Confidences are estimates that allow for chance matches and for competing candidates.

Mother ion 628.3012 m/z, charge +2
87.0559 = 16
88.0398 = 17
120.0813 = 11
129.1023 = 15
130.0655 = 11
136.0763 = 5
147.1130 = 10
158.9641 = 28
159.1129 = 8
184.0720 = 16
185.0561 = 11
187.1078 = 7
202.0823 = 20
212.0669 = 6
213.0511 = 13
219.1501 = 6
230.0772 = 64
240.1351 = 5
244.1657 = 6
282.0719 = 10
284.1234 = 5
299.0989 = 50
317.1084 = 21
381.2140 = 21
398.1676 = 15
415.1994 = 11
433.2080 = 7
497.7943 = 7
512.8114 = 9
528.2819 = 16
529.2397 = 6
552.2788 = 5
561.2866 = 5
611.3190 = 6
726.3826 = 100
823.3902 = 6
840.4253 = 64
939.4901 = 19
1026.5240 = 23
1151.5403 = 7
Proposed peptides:
  NDSVNPTFSFK (prob. 0.99)
Modifications: none
Chemical formula: C56H82N14O19
Theoretical neutral mass: 1254.5881 Da
Matched intensity: 77%
Bonds covered: 7 of 10
Source protein: Threonine synthase (thrC2, A0A060HT42)
Protein positions: 96-106
Protein's organism: Nitrososphaera viennensis
Order not shown by the fragments: N1-D2, P6-T7, S9-F10
Assignments: 147.1130 = y1, 381.2140 = y3, 528.2819 = y4, 726.3826 = y6, 840.4253 = y7, 939.4901 = y8, 1026.5240 = y9, 230.0772 = b2, 317.1084 = b3, 129.1023 = y1-H2O, 611.3190 = y5-H2O, 212.0669 = b2-H2O, 213.0511 = b2-NH3, 299.0989 = b3-H2O, 398.1676 = b4-H2O, 87.0559 = a1, 202.0823 = a2, 159.1129 = int(SV-CO), 187.1078 = int(SV), 433.2080 = int(PTFS), 88.0398 = imm D, 120.0813 = imm F

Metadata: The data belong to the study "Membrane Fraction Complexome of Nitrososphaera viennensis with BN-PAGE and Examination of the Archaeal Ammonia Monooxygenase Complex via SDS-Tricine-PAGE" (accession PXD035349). Sampled organism(s): Nitrososphaera viennensis EN76. Membrane fractions were isolated by ultracentrifugation, solubilised with DDM and separated by 3-12% BN-PAGE or 15% SDS-Tricine-PAGE. Gel bands were reduced, alkylated and digested with trypsin, chymotrypsin or GluC, then desalted on C18 StageTips. Analysis by nanoLC-MS/MS on a Q Exactive HF-X with HCD. Experimental condition: strain: EN76; material: membrane fraction; medium: freshwater medium with ammonium chloride and pyruvate; setting: continuous bioreactor culture; extract: n-dodecyl-beta-D-maltoside solubilised membrane proteins, gel bands. For digestion, trypsin was used. Fragment peaks have been charge-reduced to 1+ wherever their charge could be determined.